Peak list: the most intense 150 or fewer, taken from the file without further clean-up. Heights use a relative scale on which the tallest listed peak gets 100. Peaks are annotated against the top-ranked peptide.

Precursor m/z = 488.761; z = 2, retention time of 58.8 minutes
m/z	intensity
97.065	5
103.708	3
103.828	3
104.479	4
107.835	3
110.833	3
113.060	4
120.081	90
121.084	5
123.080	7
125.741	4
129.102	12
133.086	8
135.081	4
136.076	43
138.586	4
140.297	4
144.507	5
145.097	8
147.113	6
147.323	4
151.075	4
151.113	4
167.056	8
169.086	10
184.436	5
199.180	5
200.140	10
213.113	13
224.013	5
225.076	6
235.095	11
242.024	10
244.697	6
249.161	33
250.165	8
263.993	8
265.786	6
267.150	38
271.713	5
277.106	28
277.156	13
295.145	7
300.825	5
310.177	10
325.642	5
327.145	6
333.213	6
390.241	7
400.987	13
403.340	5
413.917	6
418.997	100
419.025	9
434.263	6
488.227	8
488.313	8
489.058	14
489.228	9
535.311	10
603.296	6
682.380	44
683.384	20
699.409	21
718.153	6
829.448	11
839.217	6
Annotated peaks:
* 120.081 = immonium F
* 121.084 = immonium F+i
* 129.102 = y_1-H2O
* 147.113 = y_1
* 267.150 = a_2
* 295.145 = b_2
* 333.213 = y_3
* 434.263 = y_4
* 535.311 = y_5
* 682.380 = y_6
* 683.384 = y_6+i
* 829.448 = y_7
Matches: {"FFFTTSVK": "near certain"}
Modifications: none | Calculated mass: 975.5066 Da | Backbone bonds with an ion: 6 of 7 | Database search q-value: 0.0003 | Source protein: RING-type E3 ubiquitin transferase (PBANKA_1448200, A0A509B183) | Observed mass: 975.507 Da

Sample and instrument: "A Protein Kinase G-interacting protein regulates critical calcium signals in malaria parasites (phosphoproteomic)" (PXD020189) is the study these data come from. Biological source: Plasmodium berghei ANKA. Recorded for this sample: strain: ANKA. The proteins had been digested by trypsin. Measurements were performed with Orbitrap Fusion Lumos as the instrument.